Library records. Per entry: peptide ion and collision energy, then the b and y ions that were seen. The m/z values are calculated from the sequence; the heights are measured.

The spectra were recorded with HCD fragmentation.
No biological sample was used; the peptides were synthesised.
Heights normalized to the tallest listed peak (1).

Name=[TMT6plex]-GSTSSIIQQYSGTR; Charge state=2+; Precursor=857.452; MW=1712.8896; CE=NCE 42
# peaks
Mz: 175.119 intensity: 0.54 ion: y1
Mz: 276.167 intensity: 0.05 ion: y2
Mz: 287.192 intensity: 0.25 ion: b1
Mz: 333.188 intensity: 0.14 ion: y3
Mz: 374.224 intensity: 0.24 ion: b2
Mz: 420.220 intensity: 0.13 ion: y4
Mz: 475.271 intensity: 0.18 ion: b3
Mz: 562.303 intensity: 0.29 ion: b4
Mz: 583.283 intensity: 0.15 ion: y5
Mz: 620.320 intensity: 0.01 ion: y11^2+
Mz: 649.335 intensity: 1.00 ion: b5
Mz: 711.342 intensity: 0.09 ion: y6
Mz: 762.419 intensity: 0.76 ion: b6
Mz: 839.401 intensity: 0.09 ion: y7
Mz: 875.504 intensity: 0.32 ion: b7
Mz: 952.485 intensity: 0.10 ion: y8
Mz: 1003.562 intensity: 0.15 ion: b8
Mz: 1065.569 intensity: 0.05 ion: y9
Mz: 1131.621 intensity: 0.03 ion: b9
Mz: 1152.601 intensity: 0.05 ion: y10
Mz: 1239.633 intensity: 0.06 ion: y11
Mz: 1340.680 intensity: 0.02 ion: y12
Mz: 1427.713 intensity: 0.02 ion: y13
Mz: 1539.785 intensity: 0.04 ion: b13
END

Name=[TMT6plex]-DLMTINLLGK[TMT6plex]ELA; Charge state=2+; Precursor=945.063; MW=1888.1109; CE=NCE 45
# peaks
Mz: 345.197 intensity: 1.00 ion: b1
Mz: 458.281 intensity: 0.53 ion: b2
Mz: 589.322 intensity: 0.41 ion: b3
Mz: 689.440 intensity: 0.05 ion: y4
Mz: 690.369 intensity: 0.38 ion: b4
Mz: 746.461 intensity: 0.15 ion: y5
Mz: 779.476 intensity: 0.02 ion: b10^2+
Mz: 803.453 intensity: 0.13 ion: b5
Mz: 859.545 intensity: 0.06 ion: y6
Mz: 917.496 intensity: 0.25 ion: b6
Mz: 972.629 intensity: 0.02 ion: y7
Mz: 1030.580 intensity: 0.09 ion: b7
Mz: 1086.672 intensity: 0.03 ion: y8
Mz: 1143.665 intensity: 0.02 ion: b8
END

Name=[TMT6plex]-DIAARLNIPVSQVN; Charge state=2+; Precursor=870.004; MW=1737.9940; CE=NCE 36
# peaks
Mz: 133.061 intensity: 0.24 ion: y1
Mz: 232.129 intensity: 0.23 ion: y2
Mz: 345.197 intensity: 0.49 ion: b1
Mz: 360.188 intensity: 0.03 ion: y3
Mz: 447.220 intensity: 0.04 ion: y4
Mz: 458.281 intensity: 0.13 ion: b2
Mz: 492.295 intensity: 0.25 ion: b7^2+
Mz: 529.318 intensity: 0.13 ion: b3
Mz: 548.837 intensity: 0.25 ion: b8^2+
Mz: 597.364 intensity: 0.36 ion: b9^2+
Mz: 600.355 intensity: 0.08 ion: b4
Mz: 643.341 intensity: 0.16 ion: y6
Mz: 646.898 intensity: 0.38 ion: b10^2+
Mz: 690.414 intensity: 0.44 ion: b11^2+
Mz: 754.443 intensity: 1.00 ion: b12^2+
Mz: 756.457 intensity: 0.06 ion: b5
Mz: 803.978 intensity: 0.27 ion: b13^2+
Mz: 869.541 intensity: 0.04 ion: b6
Mz: 983.584 intensity: 0.12 ion: b7
Mz: 1096.668 intensity: 0.16 ion: b8
Mz: 1139.653 intensity: 0.01 ion: y10
Mz: 1193.720 intensity: 0.02 ion: b9
Mz: 1210.690 intensity: 0.02 ion: y11
Mz: 1281.727 intensity: 0.03 ion: y12
Mz: 1292.789 intensity: 0.05 ion: b10
Mz: 1379.821 intensity: 0.04 ion: b11
Mz: 1394.811 intensity: 0.03 ion: y13
Mz: 1507.879 intensity: 0.01 ion: b12
END

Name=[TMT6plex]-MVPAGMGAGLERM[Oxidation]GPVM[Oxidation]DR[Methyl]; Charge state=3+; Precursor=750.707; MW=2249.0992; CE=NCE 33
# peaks
Mz: 189.135 intensity: 0.51 ion: y1
Mz: 304.162 intensity: 0.04 ion: y2
Mz: 361.211 intensity: 0.67 ion: b1
Mz: 451.197 intensity: 0.02 ion: y3
Mz: 460.279 intensity: 1.00 ion: b2
Mz: 504.242 intensity: 0.11 ion: y8^2+
Mz: 628.369 intensity: 0.07 ion: b4
Mz: 647.318 intensity: 0.03 ion: y5
Mz: 685.390 intensity: 0.22 ion: b5
Mz: 700.373 intensity: 0.12 ion: b12^2+
Mz: 704.340 intensity: 0.07 ion: y6
Mz: 773.891 intensity: 0.04 ion: b13^2+
Mz: 802.401 intensity: 0.05 ion: b14^2+
Mz: 816.431 intensity: 0.09 ion: b6
Mz: 847.395 intensity: 0.02 ion: y16^2+
Mz: 851.375 intensity: 0.02 ion: y7
Mz: 873.452 intensity: 0.06 ion: b7
Mz: 895.921 intensity: 0.40 ion: y17^2+
Mz: 900.462 intensity: 0.04 ion: b16^2+
Mz: 944.490 intensity: 0.06 ion: b8
Mz: 945.455 intensity: 0.12 ion: y18^2+
Mz: 1001.511 intensity: 0.09 ion: b9
Mz: 1031.493 intensity: 0.12 ion: b18^2+
Mz: 1114.595 intensity: 0.04 ion: b10
Mz: 1243.638 intensity: 0.07 ion: b11
END

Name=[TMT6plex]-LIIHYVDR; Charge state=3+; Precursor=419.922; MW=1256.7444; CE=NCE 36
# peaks
Mz: 175.119 intensity: 0.44 ion: y1
Mz: 290.146 intensity: 0.07 ion: y2
Mz: 343.254 intensity: 0.60 ion: b1
Mz: 345.172 intensity: 0.20 ion: y5^2+
Mz: 353.744 intensity: 0.10 ion: b4^2+
Mz: 389.214 intensity: 0.31 ion: y3
Mz: 456.338 intensity: 1.00 ion: b2
Mz: 552.278 intensity: 0.69 ion: y4
Mz: 569.422 intensity: 0.57 ion: b3
Mz: 689.337 intensity: 0.14 ion: y5
Mz: 706.481 intensity: 0.02 ion: b4
Mz: 802.421 intensity: 0.02 ion: y6
END

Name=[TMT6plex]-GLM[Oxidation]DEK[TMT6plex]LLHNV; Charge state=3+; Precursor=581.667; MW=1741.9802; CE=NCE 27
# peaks
Mz: 232.129 intensity: 0.16 ion: y2
Mz: 369.188 intensity: 0.40 ion: y3
Mz: 476.811 intensity: 0.04 ion: y6^2+
Mz: 482.272 intensity: 0.06 ion: y4
Mz: 541.332 intensity: 0.22 ion: y7^2+
Mz: 574.823 intensity: 0.26 ion: b6^2+
Mz: 595.356 intensity: 0.04 ion: y5
Mz: 631.365 intensity: 0.34 ion: b7^2+
Mz: 662.338 intensity: 0.09 ion: b4
Mz: 687.907 intensity: 1.00 ion: b8^2+
Mz: 756.436 intensity: 0.29 ion: b9^2+
Mz: 791.381 intensity: 0.01 ion: b5
END